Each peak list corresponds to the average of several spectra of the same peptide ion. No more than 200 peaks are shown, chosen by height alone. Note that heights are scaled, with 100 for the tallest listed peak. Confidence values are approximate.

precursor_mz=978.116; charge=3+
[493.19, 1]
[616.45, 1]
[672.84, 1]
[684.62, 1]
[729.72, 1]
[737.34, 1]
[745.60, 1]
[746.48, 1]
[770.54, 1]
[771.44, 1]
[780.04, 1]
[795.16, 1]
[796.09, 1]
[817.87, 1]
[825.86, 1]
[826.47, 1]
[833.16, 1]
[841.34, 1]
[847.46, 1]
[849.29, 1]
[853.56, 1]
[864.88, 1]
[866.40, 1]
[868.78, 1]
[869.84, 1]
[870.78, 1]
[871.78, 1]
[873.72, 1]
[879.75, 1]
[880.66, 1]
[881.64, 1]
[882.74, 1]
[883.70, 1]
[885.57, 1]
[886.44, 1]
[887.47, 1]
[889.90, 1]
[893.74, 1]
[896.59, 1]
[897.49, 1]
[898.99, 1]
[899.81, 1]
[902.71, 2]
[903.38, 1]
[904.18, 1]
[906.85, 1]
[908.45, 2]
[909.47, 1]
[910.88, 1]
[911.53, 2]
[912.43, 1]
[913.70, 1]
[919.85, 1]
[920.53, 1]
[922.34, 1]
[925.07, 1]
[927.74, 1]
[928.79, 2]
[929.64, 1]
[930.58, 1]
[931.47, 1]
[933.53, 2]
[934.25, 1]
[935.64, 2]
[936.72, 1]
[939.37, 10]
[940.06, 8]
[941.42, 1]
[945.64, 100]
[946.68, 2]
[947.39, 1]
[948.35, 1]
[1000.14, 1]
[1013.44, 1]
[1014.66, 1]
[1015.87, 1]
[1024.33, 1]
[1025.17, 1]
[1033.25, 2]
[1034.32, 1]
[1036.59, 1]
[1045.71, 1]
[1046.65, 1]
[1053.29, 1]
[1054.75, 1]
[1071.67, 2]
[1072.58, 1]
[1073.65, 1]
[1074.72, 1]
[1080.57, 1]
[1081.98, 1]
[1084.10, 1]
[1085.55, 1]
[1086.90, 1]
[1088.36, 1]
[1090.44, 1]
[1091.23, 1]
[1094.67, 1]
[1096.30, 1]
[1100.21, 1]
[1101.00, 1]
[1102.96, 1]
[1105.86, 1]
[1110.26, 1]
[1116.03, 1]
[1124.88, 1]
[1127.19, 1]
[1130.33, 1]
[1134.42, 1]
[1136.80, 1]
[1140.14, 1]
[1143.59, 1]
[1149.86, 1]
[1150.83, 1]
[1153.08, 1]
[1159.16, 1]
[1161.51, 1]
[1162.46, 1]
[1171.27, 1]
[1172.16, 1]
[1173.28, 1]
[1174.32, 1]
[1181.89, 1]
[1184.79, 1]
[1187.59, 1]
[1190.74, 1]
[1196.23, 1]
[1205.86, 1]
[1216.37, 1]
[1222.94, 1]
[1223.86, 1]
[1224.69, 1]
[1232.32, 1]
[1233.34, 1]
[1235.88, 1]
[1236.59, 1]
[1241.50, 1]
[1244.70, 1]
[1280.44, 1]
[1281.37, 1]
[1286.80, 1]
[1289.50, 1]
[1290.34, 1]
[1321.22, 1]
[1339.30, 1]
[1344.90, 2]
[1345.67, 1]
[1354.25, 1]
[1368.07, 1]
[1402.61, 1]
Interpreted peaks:
mz,ion
908.45,y7
909.47,y7 iso1
945.64,p-H3PO4³⁺
1071.67,y8
1072.58,y8 iso1
Leading candidate: KKDTLS(+79.97)DEDFDTIC(+57.02)LYYENLNKK
Match probability: 50%
Alternative assignments: KKDT(+79.97)LSDEDFDTIC(+57.02)LYYENLNKK (35%); KKDTLSDEDFDT(+79.97)IC(+57.02)LYYENLNKK (5%)

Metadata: The sample was obtained from Plasmodium falciparum. Acquired with CID fragmentation. Fragment m/z values are accurate only to about 0.5.